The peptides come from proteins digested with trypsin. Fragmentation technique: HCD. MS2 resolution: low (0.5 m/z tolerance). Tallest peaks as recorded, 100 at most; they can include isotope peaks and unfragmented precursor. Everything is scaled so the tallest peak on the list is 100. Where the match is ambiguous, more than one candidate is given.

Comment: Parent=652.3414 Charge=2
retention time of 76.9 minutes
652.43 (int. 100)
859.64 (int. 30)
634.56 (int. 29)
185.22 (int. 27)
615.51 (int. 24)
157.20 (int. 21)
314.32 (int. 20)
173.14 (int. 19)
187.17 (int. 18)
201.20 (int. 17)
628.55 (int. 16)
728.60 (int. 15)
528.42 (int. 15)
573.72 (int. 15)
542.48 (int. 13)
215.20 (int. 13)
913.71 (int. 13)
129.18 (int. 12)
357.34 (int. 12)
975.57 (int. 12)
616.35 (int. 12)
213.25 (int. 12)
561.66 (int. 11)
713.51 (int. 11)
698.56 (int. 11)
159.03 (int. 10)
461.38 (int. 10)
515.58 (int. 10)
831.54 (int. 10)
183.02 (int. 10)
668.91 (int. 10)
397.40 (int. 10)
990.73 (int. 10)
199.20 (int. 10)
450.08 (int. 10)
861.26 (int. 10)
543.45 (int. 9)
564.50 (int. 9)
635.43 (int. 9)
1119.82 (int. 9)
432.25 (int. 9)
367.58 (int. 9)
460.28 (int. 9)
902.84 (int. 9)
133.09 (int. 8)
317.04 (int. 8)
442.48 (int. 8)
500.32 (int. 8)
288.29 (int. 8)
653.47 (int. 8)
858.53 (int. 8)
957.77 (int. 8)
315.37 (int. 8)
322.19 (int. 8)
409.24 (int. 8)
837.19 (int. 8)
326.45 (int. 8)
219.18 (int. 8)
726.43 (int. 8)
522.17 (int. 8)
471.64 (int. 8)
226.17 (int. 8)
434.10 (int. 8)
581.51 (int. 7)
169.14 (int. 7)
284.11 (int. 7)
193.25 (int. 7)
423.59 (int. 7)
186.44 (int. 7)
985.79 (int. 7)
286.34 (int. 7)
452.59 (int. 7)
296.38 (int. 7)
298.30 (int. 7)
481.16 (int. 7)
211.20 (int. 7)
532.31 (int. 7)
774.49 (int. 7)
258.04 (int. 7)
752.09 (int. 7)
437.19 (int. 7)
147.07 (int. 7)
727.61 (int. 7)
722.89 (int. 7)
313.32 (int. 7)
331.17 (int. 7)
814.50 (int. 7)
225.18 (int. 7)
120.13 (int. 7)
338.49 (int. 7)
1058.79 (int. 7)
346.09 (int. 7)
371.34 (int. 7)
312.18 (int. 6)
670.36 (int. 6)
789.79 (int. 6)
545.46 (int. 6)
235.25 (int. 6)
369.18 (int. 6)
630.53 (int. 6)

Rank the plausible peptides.
ALEMMLSGNPIK - 99%

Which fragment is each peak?
357.34 -> y3+, 528.42 -> y5+, 615.51 -> y6+, 728.60 -> y7+, 859.64 -> y8+, 990.73 -> y9+, 1119.82 -> y10+, 185.22 -> b2+, 314.32 -> b3+, 129.18 -> y1-H2O+, 296.38 -> b3-H2O+, 157.20 -> a2+, 286.34 -> a3+, 616.35 -> y6+ M+1

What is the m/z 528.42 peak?
Ion y5+ is the peak at m/z 528.42: the last 5 residues (GNPIK), charge 1+.

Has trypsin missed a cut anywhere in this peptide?
No site was missed.

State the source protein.
Enoyl-CoA hydratase/3,2-trans-enoyl-CoA isomerase/3-hydroxyacyl-CoA dehydrogenase (DR_1487, Q9RUA4), residues 165 to 176.